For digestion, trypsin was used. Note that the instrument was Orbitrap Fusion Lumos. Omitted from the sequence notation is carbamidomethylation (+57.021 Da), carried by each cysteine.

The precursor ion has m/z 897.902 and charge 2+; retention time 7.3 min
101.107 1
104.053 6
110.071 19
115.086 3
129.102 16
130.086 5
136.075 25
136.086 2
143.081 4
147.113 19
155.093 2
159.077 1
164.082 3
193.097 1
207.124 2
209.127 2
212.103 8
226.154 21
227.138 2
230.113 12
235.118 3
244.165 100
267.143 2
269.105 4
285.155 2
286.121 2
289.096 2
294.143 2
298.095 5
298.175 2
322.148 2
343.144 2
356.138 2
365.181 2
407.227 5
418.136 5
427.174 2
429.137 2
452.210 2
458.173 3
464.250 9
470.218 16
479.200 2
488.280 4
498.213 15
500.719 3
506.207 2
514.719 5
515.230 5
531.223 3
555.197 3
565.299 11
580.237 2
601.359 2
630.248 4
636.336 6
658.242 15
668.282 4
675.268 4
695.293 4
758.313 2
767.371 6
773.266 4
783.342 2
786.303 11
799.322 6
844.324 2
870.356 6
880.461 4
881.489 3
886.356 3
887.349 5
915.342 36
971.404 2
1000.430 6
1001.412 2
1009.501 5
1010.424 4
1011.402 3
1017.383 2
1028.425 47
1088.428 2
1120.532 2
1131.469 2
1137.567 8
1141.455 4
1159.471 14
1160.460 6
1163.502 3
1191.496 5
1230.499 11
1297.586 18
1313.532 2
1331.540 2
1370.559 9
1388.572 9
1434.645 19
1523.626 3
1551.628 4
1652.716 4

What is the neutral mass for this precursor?
A neutral mass of 1793.789 Da follows from (m/z − 1.00728) × 2.

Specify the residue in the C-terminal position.
K = lysine.

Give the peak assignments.
y1 +K at 147.113 | y2 +P at 244.165 | y3 +Y at 407.227 | y4 +G at 464.250 | y5 +T at 565.299 | y6 +A at 636.336 | y7 +M at 767.371 | y8 +L at 880.461 | y9 +E at 1009.501 | y10 +Q at 1137.567 | y11 +C at 1297.586 | y12 +H at 1434.645 | y13 2+ +M at 783.342 | y14 +S at 1652.716 | b2 +AA at 143.081 | b3 +S at 230.113 | b5 +MH at 498.213 | b6 +C at 658.242 | b7 +Q at 786.303 | b8 +E at 915.342 | b8 2+ at 458.173 | b9 +L at 1028.425 | b9 2+ at 514.719 | b10 +M at 1159.471 | b10 2+ at 580.237 | b11 +A at 1230.499 | b12 +T at 1331.540 | b13 +G at 1388.572 | b14 +Y at 1551.628 | y1-H2O at 129.102 | y1-NH3 at 130.086 | y2-H2O at 226.154 | y2-NH3 at 227.138 | y10-NH3 at 1120.532 | b3-H2O at 212.103 | b4-H2O at 343.144 | b9-H2O at 1010.424 | b9-NH3 at 1011.402 | b9-NH3 2+ at 506.207 | b10-H2O at 1141.455 | b12-H2O at 1313.532 | b13-H2O at 1370.559 | a2 at 115.086 | a5 at 470.218 | a6 at 630.248 | a8 at 887.349 | a9 at 1000.430 | a10 at 1131.469 | int AS at 159.077 | int MH at 269.105 | int CQ at 289.096 | int HC at 298.095 | int SMH at 356.138 | int CQE at 418.136 | int ASMH at 427.174 | int MHC at 429.137 | int CQEL at 531.223 | int HCQE at 555.197 | imm(K) at 101.107 | imm(M) at 104.053 | imm(H) at 110.071 | imm(Y) at 136.075

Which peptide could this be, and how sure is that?
1. AASMHCQELMATGYPK, confident